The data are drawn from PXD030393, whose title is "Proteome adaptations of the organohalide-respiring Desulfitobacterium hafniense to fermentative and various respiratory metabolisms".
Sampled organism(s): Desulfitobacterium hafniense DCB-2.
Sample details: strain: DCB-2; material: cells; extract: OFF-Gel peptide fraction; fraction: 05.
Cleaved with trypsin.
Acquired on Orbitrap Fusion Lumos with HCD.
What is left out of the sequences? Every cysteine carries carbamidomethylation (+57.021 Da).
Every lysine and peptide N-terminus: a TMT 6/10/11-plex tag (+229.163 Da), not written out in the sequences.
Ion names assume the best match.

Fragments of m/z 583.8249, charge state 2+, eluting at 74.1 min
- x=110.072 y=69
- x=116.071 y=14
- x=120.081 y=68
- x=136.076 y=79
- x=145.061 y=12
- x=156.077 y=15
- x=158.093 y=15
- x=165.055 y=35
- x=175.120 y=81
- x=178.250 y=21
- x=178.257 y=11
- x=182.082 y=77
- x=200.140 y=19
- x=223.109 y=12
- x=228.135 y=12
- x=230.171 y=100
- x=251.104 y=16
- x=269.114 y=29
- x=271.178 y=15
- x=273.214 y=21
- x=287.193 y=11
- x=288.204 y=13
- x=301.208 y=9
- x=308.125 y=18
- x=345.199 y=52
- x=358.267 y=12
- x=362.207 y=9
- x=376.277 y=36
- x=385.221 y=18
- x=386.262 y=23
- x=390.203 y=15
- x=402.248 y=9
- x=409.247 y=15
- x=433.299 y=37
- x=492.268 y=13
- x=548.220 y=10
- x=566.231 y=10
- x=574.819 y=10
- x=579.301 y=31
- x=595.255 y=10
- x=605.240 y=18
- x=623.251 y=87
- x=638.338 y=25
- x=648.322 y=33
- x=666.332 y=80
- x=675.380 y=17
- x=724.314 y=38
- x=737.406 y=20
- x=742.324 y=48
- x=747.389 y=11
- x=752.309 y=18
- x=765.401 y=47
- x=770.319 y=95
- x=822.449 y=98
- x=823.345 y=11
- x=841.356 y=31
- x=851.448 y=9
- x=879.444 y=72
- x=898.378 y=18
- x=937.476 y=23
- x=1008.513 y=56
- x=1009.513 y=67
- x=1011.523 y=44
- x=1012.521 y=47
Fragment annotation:
175.120  y1 +R
288.204  y2 +I
402.248  y3 +N
675.380  y6 +SSV
822.449  y7 +F
345.199  b1 +D
492.268  b2 +F
579.301  b3 +S
666.332  b4 +S
765.401  b5 +V
879.444  b6 +N
158.093  y1-NH3
271.178  y2-NH3
385.221  y3-NH3
648.322  b4-H2O
747.389  b5-H2O
638.338  a4
737.406  a5
851.448  a6
574.819  p-H2O++
120.081  imm F
230.171  whole tag
Leading candidate: DFSSVNIR - firm
Mods: only the fixed ones | Calculated monoisotopic mass: 1165.6294 Da | Intensity explained: 40% | Bond coverage: 7 of 7 | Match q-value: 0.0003 | From protein: Putative cell wall binding repeat 2-containing protein (Dhaf_4483, B8FWI6) | Species: Desulfitobacterium hafniense | Neutral mass: 1165.635 Da | Order taken from the database: none